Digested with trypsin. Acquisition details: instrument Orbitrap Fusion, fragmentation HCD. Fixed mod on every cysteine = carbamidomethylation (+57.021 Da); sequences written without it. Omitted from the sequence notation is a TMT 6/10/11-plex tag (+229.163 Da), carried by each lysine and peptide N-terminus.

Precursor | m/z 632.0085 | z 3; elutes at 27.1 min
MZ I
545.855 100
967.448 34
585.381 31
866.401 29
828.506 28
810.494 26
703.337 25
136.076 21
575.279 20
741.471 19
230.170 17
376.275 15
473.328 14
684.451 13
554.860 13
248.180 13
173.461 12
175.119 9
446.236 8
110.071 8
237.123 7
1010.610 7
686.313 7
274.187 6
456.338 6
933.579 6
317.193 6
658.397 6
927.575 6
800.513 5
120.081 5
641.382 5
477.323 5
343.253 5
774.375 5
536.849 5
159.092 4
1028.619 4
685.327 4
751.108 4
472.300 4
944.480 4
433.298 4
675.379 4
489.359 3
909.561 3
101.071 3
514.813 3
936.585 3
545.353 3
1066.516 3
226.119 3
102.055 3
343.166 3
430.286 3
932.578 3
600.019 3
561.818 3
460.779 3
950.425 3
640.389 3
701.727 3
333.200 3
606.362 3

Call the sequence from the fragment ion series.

The 3+ precursor at m/z 632.0085 corresponds to a neutral mass of 1893.004 Da.

We read the y series from the C-terminus, starting from water plus a proton (19.018):
y1 175.119: +156.101 = R
y3 317.193: +142.074 = possibly A + A
y4 446.236: +129.043 = E
y5 575.279: +129.043 = E
y6 703.337: +128.058 = Q
y7 866.401: +163.064 = Y
y8 967.448: +101.047 = T
y9 1066.516: +99.068 = V
Beyond the last y ion, up to the whole peptide (MH+): 827.49 = a gap that this step does not resolve

The b series goes from the N-terminus, and its starting value is a proton (1.007):
b1 343.253: +342.246 = L/I with the terminal +229.16
b2 456.338: +113.085 = L/I
b3 585.381: +129.043 = E
b4 684.451: +99.070 = V
b5 741.471: +57.020 = G
b6 828.506: +87.035 = S
b7 927.575: +99.069 = V
b8 1028.619: +101.044 = T

These steps get as far as LLEVGSVTYQEE<gap 142.074>R, leaving the gaps open. Read L as L or I.

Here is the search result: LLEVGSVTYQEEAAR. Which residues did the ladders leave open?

AA weighs 142.074, for the gap of 142.074.
The peptide's calculated mass is 1893.005 Da.

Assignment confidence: secure
Peaks accounted for: 175.119 -> y1; 317.193 -> y3; 446.236 -> y4; 575.279 -> y5; 703.337 -> y6; 866.401 -> y7; 967.448 -> y8; 1066.516 -> y9; 343.253 -> b1; 456.338 -> b2; 585.381 -> b3; 684.451 -> b4; 741.471 -> b5; 828.506 -> b6; 927.575 -> b7; 1028.619 -> b8; 685.327 -> y6-18; 686.313 -> y6-17; 343.166 -> y6-18^2+; 950.425 -> y8-17; 810.494 -> b6-18; 909.561 -> b7-18; 1010.610 -> b8-18; 800.513 -> a6; 101.071 -> imm(Q); 102.055 -> imm(E); 136.076 -> imm(Y); 230.170 -> whole tag